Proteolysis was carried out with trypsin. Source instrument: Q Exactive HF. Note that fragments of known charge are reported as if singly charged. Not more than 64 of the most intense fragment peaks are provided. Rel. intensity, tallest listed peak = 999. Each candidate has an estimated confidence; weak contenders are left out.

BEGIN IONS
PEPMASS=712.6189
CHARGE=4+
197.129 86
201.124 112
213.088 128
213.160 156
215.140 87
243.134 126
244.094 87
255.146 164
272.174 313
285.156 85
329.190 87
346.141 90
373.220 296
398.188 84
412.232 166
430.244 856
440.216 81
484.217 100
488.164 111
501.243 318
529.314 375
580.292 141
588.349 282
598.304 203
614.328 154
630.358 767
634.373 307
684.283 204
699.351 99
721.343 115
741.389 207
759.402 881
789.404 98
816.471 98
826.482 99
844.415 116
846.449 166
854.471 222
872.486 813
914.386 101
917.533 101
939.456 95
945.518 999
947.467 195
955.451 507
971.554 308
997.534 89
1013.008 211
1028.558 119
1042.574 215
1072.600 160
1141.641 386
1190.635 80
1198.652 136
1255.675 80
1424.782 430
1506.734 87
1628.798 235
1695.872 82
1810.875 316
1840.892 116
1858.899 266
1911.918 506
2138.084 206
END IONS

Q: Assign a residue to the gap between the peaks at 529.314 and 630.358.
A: Delta = 101.044; match: threonine (T) (residue mass 101.048).

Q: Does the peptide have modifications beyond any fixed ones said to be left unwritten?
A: No reportable modification.

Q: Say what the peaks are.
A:
mz,ion
272.174,y2
373.220,y3
430.244,y4
529.314,y5
630.358,y6
759.402,y7
872.486,y8
971.554,y9
1072.600,y10
285.156,b3
634.373,b6
846.449,b8
945.518,b9
1042.574,b10
1141.641,b11
1198.652,b12
1255.675,b13
1628.798,b16
255.146,y2-NH3
412.232,y4-H2O
741.389,y7-H2O
854.471,y8-H2O
1858.899,b18-H2O
197.129,VP internal
201.124,TV internal
213.088,PD internal
213.160,LV internal
215.140,LE-CO internal
243.134,LE internal
244.094,GGE internal
440.216,PVGGE internal

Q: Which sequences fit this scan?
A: LGNLVHPDVPVGGEEDFTVLETVGTPR
Confidence in the match: 0.99
Alternative assignments: none

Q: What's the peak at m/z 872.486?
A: m/z 872.486 is labelled y8, which refers to the last 8 residues (LETVGTPR), charge 1+.

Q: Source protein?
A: Serine--tRNA ligase (serS, A0ABY3Z2B6), residues 89 to 115.